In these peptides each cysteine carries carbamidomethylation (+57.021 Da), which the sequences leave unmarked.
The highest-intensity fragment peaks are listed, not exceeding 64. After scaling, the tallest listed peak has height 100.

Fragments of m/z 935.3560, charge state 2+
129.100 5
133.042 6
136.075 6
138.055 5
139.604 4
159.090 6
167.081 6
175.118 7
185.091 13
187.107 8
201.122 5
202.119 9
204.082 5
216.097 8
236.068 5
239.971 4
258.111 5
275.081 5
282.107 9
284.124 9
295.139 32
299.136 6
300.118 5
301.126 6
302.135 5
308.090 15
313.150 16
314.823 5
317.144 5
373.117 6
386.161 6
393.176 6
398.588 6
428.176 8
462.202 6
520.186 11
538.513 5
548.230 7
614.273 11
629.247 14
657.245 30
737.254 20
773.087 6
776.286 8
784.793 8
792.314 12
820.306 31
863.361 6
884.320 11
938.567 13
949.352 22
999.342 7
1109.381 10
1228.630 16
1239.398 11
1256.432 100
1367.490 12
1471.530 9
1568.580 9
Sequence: VSDPSQPCDFHYECE
Match probability: 0.99
Other possibilities: none close
Modifications: only the fixed ones
Chemical formula: C78H108N20O30S2
Calculated mass: 1868.6982 Da
Precursor mass error: -0.4 ppm
Backbone bonds with an ion: 8 of 14
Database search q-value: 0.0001
Species: Homo sapiens
Precursor neutral mass: 1868.697 Da
Specificity: one end was not made by the enzyme
Order taken from the database: V1-S2, S5-Q6, P7-C8, H11-E13, C14-E15
Annotation: {"133.04": "imm C(cam)", "136.08": "imm Y", "187.11": "b2", "282.11": "int. SDP-H2O", "284.12": "b3-H2O", "295.14": "int. PSQ-H2O", "300.12": "int. SDP", "302.14": "b3", "308.09": "y2", "313.15": "int. PSQ", "373.12": "int. PCD", "428.18": "int. DPSQ", "520.19": "int. PCDF", "614.27": "b6", "657.25": "int. PCDFH", "737.25": "y5", "776.29": "y12-NH3²⁺", "784.79": "y12²⁺", "820.31": "int. PCDFHY", "884.32": "y6", "999.34": "y7", "1256.43": "y9", "1367.49": "y10-NH3", "1471.53": "y11", "1568.58": "y12"}

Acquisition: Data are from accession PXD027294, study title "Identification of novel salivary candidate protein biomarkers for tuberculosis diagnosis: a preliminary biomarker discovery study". In terms of species, the sample is from Homo sapiens. Recorded for this sample: material: saliva. Proteins were digested with trypsin. Spectra from Q Exactive, fragmentation method HCD.